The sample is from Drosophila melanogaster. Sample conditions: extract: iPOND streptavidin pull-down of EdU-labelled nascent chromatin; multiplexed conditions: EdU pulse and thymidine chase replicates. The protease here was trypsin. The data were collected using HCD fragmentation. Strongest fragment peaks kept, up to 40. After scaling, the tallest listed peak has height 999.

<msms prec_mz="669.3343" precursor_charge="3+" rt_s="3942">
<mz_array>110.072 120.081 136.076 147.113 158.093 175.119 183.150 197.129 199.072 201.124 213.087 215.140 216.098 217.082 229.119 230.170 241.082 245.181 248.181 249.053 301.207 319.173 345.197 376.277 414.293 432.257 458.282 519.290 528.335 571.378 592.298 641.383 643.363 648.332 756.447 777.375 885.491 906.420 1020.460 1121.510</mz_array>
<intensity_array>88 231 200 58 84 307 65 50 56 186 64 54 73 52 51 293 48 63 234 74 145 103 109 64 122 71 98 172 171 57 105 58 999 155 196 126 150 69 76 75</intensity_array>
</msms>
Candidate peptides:
1. (tmt)-ALNDLETNEEESLGSR (confidence 99%)
Molecular formula: C79[13C]4H137N22[15N]O34 | Calculated mass: 2004.9803 Da | Precursor mass error: +0.4 ppm | Taxon: Drosophila melanogaster
Peak assignments: 175.12 = y1 | 319.17 = y3 | 432.26 = y4 | 519.29 = y5 | 648.33 = y6 | 777.38 = y7 | 906.42 = y8 | 1020.46 = y9 | 1121.51 = y10 | 301.21 = b1 | 414.29 = b2 | 528.34 = b3 | 643.36 = b4 | 756.45 = b5 | 885.49 = b6 | 158.09 = y1-NH3 | 199.07 = int. ES-H2O | 201.12 = int. SL | 216.10 = int. TN | 217.08 = int. ES | 229.12 = int. DL | 230.17 = intact tag